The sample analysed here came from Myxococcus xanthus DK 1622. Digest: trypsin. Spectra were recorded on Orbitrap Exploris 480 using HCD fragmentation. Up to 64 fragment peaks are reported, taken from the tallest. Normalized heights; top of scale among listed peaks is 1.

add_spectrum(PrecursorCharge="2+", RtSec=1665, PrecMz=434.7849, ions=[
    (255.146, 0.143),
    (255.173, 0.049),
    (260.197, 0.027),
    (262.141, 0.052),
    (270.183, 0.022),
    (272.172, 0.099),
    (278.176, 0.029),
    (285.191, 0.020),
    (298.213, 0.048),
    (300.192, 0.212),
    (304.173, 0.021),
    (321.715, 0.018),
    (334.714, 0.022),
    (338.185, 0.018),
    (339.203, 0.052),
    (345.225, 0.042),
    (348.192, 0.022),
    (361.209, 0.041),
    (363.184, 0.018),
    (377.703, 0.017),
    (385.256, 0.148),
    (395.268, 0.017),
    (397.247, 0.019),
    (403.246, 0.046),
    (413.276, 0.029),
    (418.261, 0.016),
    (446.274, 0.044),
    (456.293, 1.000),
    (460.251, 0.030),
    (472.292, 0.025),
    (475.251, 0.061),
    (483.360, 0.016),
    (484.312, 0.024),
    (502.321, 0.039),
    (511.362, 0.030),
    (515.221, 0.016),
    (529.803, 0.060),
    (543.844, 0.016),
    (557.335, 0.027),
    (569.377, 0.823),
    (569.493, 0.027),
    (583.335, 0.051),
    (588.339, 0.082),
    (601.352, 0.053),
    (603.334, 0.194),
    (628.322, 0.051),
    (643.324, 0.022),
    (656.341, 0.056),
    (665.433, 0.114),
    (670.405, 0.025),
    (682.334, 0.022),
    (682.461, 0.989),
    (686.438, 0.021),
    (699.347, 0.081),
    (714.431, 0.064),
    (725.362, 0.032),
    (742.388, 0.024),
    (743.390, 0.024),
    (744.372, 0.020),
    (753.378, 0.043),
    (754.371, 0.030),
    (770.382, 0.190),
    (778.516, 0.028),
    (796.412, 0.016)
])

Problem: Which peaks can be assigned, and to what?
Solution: 255.15 y2-NH3; 272.17 y2; 285.19 y5(2+); 298.21 internal-LLA; 300.19 b3; 385.26 y3; 395.27 b4-H2O; 413.28 b4; 456.29 y4; 484.31 b5; 569.38 y5; 665.43 y6-NH3; 682.46 y6

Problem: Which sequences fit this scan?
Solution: SVLLALPR [confident]

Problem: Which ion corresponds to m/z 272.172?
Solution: m/z 272.172 is assigned as y2, that is, the last 2 residues (PR), charge 1+.